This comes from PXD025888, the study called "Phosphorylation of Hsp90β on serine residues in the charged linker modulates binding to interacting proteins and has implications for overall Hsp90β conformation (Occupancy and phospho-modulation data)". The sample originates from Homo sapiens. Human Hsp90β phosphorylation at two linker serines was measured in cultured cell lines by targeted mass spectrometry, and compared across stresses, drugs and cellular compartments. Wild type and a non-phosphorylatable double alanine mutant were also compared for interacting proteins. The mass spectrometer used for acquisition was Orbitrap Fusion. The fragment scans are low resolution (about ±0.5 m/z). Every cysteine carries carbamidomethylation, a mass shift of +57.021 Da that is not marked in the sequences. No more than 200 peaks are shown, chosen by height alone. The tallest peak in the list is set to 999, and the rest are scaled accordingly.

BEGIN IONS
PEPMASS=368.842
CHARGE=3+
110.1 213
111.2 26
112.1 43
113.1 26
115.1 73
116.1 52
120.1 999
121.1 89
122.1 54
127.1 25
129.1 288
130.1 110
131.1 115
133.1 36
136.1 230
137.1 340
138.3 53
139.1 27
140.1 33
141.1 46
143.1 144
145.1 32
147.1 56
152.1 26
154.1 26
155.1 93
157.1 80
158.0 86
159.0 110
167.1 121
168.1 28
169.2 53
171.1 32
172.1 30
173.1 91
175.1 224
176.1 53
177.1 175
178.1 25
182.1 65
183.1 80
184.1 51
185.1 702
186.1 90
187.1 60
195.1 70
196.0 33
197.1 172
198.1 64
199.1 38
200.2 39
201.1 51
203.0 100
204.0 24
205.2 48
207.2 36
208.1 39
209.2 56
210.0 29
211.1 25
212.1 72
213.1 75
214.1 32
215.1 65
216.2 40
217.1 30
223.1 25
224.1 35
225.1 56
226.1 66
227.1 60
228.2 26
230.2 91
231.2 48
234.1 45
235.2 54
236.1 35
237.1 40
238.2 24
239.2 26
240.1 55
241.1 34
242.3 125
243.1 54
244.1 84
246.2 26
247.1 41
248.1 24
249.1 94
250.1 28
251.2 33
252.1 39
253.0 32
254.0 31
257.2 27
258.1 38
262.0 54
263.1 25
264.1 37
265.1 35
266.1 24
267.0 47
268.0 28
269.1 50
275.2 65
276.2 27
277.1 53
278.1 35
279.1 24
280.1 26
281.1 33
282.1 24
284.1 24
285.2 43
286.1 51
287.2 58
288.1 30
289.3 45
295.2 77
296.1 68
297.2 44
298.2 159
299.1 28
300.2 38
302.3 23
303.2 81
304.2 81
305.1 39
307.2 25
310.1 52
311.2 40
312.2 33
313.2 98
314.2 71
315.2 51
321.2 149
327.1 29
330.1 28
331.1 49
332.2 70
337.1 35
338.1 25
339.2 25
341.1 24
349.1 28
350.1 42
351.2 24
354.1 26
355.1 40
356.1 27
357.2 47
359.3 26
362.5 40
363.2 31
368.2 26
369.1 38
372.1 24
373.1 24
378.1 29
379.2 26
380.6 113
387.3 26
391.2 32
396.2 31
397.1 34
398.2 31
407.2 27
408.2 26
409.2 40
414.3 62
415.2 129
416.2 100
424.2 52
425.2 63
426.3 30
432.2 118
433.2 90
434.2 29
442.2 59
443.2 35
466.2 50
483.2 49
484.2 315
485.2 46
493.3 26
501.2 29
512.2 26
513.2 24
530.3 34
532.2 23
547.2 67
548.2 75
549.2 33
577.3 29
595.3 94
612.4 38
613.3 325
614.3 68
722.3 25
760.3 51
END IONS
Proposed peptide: DDGGFEYK(+8.01)R(+10.01)
Match probability: 98%
Mods: a heavy SILAC label on K8 and a heavy SILAC label on R9; Chemical formula: C35[13C]12H67N7[15N]6O17; Bonds covered: 5 of 8; Protein match: Coatomer subunit gamma-2 (COPG2, Q9UBF2); Residues: 407-415; Precursor neutral mass: 1103.504 Da
Peak identities:
120.1,immonium F
185.1,y1
613.3,y4
484.2,y3
136.1,immonium Y
321.2,y2
167.1,y1-18
380.6,y5^2
203.0,a2
173.1,b4^2
303.2,y2-18
614.3,y4 isotope
485.2,y3 isotope